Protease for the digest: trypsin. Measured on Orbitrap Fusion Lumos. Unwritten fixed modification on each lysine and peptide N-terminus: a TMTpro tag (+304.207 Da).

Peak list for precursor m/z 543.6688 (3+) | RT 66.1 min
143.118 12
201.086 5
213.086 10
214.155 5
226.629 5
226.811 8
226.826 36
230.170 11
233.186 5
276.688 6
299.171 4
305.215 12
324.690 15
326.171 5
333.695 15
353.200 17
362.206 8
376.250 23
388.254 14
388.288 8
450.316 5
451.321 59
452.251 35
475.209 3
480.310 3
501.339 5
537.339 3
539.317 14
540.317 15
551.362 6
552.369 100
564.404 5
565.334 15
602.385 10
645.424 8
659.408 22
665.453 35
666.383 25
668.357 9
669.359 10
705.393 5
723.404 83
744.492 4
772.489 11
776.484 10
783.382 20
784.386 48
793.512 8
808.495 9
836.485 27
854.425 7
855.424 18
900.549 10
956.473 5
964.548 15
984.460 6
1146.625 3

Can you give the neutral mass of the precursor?
It is 1627.985 Da, since (m/z − 1.00728) × 3 gives that value.

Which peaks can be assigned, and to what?
276.688,y2++
299.171,internal GIQ
305.215,tag ion
388.254,y4-H2O++
451.321,y1+
452.251,b1+
501.339,b2-CH4SO+
537.339,a2+
552.369,y2+
565.334,b2+
602.385,b3-CH4SO+
659.408,b4-CH4SO+
665.453,y3+
666.383,b3+
705.393,b4-H2O+
723.404,b4+
772.489,b5-CH4SO+
776.484,y4-NH3+
793.512,y4+
808.495,a5+
836.485,b5+
900.549,b6-CH4SO+
964.548,b6+

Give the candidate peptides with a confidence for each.
M[+15.9949]ITGIQITK, probability 0.99

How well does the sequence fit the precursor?
Compared with the calculated m/z (543.6682), the error amounts to +1.1 ppm.

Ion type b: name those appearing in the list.
b1, b2, b3, b4, b5 and b6.

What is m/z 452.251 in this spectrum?
The ion b1+ accounts for m/z 452.251: the first residue (M), charge 1+.